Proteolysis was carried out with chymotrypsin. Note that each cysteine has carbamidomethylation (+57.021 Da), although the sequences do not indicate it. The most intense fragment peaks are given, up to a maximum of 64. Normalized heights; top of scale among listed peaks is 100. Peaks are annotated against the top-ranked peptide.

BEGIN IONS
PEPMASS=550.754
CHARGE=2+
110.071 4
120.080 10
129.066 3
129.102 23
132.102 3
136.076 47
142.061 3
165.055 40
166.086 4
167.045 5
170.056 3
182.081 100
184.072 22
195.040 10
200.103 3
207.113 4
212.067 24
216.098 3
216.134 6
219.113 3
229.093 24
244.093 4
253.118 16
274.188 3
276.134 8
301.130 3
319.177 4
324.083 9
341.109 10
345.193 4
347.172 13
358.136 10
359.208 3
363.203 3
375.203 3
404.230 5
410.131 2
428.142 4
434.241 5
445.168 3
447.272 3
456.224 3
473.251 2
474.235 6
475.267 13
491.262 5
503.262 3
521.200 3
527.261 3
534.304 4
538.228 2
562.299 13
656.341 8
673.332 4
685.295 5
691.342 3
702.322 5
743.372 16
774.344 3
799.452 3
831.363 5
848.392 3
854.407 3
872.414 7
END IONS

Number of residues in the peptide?
Its length is 10 residues.

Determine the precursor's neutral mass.
Multiplying (m/z − 1.00728) by 2 gives a neutral mass of 1099.493 Da.

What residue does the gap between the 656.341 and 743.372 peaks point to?
The difference is 87.031, which corresponds to serine (S), residue mass 87.032.

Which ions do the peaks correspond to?
y1 at 182.081, y2 at 253.118, y6 at 656.341, y7 at 743.372, y8 at 872.414, b2 at 229.093, b3 at 358.136, b4 at 445.168, b8 at 848.392, y8-H2O at 854.407, b2-NH3 at 212.067, b3-NH3 at 341.109, b4-NH3 at 428.142, b6-H2O at 702.322, b7-NH3 at 774.344, b8-NH3 at 831.363, internal AG at 129.066, internal AGA at 200.103, internal NE-CO at 216.098, internal SK at 216.134, internal FA at 219.113, internal NE at 244.093, internal FAG at 276.134, internal SKF-H2O at 345.193, internal FAGA at 347.172, internal SKF at 363.203, internal KFAG at 404.230, internal SKFA at 434.241, immonium F at 120.080, immonium Y at 136.076

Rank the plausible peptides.
NNESKFAGAY
Probability: 99%

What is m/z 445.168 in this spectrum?
m/z 445.168: b4, the first 4 residues (NNES), charge 1+.

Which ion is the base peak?
The signal at m/z 182.081 corresponds to y1, namely the last residue (Y), charge 1+.